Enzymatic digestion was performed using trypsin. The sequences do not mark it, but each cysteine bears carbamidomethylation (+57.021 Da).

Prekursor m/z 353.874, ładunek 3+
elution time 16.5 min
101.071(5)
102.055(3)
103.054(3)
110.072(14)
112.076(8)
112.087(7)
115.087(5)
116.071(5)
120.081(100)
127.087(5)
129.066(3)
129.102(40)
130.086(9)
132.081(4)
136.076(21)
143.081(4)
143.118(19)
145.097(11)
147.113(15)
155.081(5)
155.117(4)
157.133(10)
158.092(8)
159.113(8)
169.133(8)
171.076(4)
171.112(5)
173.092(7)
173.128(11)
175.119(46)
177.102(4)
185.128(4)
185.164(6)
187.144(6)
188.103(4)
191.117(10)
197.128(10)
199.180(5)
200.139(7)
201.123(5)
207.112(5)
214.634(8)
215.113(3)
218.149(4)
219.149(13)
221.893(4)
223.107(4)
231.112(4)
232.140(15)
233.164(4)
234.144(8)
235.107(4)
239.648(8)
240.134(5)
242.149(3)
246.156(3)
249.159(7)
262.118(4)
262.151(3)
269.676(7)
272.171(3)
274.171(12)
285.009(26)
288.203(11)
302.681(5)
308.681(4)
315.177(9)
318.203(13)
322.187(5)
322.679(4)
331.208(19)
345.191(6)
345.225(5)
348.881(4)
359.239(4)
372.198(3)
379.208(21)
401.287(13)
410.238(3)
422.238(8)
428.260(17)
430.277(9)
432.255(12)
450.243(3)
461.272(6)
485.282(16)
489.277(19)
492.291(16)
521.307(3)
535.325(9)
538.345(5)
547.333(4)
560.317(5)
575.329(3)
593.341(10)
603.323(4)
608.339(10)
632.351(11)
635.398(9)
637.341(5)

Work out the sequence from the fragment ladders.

The precursor m/z of 353.874 at charge 3+ translates to a neutral mass of 1058.600 Da.

y series | from C-terminus | start H2O + H+ (19.018):
y1 175.119: +156.101 = R
y2 232.140: +57.021 = G
y3 331.208: +99.068 = V
y5 485.282: +154.074 = a mass that would fit G + P
From: last y ion; to: whole peptide (MH+); difference: 574.33 = an unassigned stretch

b ladder (N-terminus first), start = proton (1.007):
b? 315.177: +314.170 = a mass that would fit K + W
b? 428.260: +113.083 = L/I
b? 575.329: +147.069 = F
b? 632.351: +57.022 = G

The complement of y 331.208 lies 97.06 from b 632.351: P

Partial sequence: <gap 314.170>LFGPVGR. L = Leu or Ile.

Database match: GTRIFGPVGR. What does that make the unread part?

314.170 = GTR (calculated 314.170)
Total: 1058.599 Da calculated, 1058.600 Da from the precursor.

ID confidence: 99%
Fragment assignments: imm(R-NH3) 112.09, imm(F) 120.08, b3 2+ 158.09, y1 175.12, b4 2+ 214.63, y2-NH3 215.11, y2 232.14, b3 315.18, y3 331.21, b4 428.26, y5 485.28, a5 547.33, b5 575.33, b6 632.35